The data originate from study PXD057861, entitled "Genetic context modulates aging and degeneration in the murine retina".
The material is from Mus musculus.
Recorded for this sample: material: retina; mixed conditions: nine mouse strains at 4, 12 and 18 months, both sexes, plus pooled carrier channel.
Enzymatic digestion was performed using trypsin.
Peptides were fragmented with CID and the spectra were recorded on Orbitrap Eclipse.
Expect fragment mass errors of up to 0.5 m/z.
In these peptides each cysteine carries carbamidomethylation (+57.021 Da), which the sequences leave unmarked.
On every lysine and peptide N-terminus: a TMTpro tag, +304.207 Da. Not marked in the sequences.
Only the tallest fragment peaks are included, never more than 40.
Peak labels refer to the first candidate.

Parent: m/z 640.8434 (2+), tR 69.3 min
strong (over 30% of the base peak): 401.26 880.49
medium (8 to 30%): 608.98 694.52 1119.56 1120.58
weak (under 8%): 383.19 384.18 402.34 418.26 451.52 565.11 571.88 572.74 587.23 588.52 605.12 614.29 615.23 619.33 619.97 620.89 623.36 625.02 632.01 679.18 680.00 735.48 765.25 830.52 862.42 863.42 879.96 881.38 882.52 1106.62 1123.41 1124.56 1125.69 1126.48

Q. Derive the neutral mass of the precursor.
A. 1279.672 Da [(m/z − 1.00728) × 2].

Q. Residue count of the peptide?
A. Length: 8 residues.

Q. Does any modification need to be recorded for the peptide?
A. Negative.

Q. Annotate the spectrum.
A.
401.26: y3
587.23: y5
863.42: y7
418.26: b1
694.52: b3
880.49: b5
1106.62: b7
384.18: y3-NH3
632.01: precursor-H2O++
402.34: y3 isotope
881.38: b5 isotope

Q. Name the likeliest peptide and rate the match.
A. LFEADPER (almost certain)

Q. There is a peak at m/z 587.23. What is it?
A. m/z 587.23, ion y5, the last 5 residues (ADPER), charge 1+.

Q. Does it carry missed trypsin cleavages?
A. The peptide contains none.

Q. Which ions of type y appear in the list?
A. y3, y5 and y7.